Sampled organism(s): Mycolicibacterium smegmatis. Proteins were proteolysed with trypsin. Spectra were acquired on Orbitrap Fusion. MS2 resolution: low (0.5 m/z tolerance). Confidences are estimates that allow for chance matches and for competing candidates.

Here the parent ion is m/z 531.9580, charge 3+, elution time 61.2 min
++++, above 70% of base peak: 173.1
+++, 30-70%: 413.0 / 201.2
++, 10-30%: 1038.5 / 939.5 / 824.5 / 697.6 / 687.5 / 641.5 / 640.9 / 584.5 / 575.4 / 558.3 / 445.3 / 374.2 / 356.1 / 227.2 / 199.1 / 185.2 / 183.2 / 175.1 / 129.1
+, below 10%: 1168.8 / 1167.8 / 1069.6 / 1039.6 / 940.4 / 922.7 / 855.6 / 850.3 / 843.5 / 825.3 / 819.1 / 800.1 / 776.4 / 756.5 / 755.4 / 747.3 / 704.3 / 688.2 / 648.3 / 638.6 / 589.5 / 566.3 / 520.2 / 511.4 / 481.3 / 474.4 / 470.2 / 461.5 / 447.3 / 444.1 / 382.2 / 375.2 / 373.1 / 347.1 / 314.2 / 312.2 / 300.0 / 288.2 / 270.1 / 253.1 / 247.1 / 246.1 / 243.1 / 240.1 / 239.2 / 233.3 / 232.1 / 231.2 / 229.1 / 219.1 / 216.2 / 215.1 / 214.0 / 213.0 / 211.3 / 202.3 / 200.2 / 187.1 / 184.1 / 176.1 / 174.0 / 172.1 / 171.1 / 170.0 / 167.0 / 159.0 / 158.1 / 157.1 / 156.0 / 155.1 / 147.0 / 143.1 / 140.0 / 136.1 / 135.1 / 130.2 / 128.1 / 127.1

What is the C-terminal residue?
Arginine [R].

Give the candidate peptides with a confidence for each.
TVLLEVDHELAGAAR [0.99]

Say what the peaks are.
175.1 → y1+
246.1 → y2+
374.2 → y4+
445.3 → y5+
558.3 → y6+
687.5 → y7+
824.5 → y8+
413.0 → y8++
939.5 → y9+
1038.5 → y10+
520.2 → y10++
584.5 → y11++
640.9 → y12++
697.6 → y13++
201.2 → b2+
314.2 → b3+
157.1 → y1-H2O+
229.1 → y2-NH3+
356.1 → y4-H2O+
183.2 → b2-H2O+
173.1 → a2+
575.4 → b10++ or y11-H2O++
940.4 → y9+ 13C
1039.6 → y10+ 13C

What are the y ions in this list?
y1, y2, y4, y5, y6, y7, y8, y9, y10, y11, y12 and y13.